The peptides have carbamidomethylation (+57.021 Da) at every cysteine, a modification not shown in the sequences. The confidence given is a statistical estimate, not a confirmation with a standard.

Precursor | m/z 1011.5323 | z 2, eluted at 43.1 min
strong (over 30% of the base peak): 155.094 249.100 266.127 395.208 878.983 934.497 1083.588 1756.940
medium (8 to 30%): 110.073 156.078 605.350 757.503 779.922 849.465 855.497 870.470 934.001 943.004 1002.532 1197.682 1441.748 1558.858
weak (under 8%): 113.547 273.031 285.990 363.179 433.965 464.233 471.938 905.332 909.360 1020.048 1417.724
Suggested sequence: HQPTPGAHLPHPFPLPAAH, very high
Modified residues: none; Elemental formula: C95H136N28O22; Calculated mass: 2021.0384 Da; Precursor mass error: +5.8 ppm; Bond coverage: 9 of 18; Source protein: Forkhead box protein D4 (FOXD4, Q12950); Position in protein: 203-221; Residues the ladder does not order: P5-L9, P10-H11, P12-F13, P14-L15, P16-A18
Fragment ions:
imm(H): 110.073
y1: 156.078
b2-NH3: 249.100
b2: 266.127
b3: 363.179
y4: 395.208
b4: 464.233
y6: 605.350
y15^2+: 779.922
y8: 849.465
y17^2+: 878.983
b18^2+: 934.001
y18-NH3^2+: 934.497
y18^2+: 943.004
precursor-H2O^2+: 1002.532
y10: 1083.588
b13: 1417.724
y15: 1558.858
y17: 1756.940

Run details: Organism: Homo sapiens. Acquired with HCD fragmentation.